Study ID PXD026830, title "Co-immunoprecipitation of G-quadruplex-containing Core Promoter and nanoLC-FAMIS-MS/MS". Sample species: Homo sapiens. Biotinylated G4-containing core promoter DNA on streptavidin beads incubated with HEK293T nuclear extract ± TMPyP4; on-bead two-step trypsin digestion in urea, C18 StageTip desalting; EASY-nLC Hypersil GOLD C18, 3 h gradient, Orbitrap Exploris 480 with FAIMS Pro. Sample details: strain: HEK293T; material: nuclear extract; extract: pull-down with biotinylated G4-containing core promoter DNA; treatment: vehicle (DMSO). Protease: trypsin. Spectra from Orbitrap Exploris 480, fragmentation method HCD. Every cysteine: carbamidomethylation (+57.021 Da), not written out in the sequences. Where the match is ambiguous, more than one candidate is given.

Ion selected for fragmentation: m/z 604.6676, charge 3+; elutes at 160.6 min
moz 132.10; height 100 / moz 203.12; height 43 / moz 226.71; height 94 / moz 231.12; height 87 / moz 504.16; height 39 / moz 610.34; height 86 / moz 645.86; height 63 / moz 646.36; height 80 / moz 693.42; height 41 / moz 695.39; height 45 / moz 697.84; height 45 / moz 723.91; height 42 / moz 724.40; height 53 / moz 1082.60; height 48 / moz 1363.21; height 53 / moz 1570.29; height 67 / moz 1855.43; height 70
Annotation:
| m/z | ion |
|---|---|
| 132.10 | y1 |
| 231.12 | b2 |
| 693.42 | b6 |
| 1082.60 | b9 |
| 610.34 | b10++ |
| 645.86 | b11++ |
| 695.39 | b12++ |
| 723.91 | b13++ |
| 203.12 | a2 |
| 646.36 | b11++ isotope |
Proposed peptide: MVLLHVLFEHAVGYAL, very high, 99%
Calculated monoisotopic mass: 1810.9804 Da | Precursor mass error: +0.3 ppm | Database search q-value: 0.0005 | Protein's organism: Homo sapiens | Observed mass: 1810.981 Da | Peptide ends: one end was not made by the enzyme | Residues whose order the peaks leave open: M1-V2, L3-V6, L7-E9, Y14-A15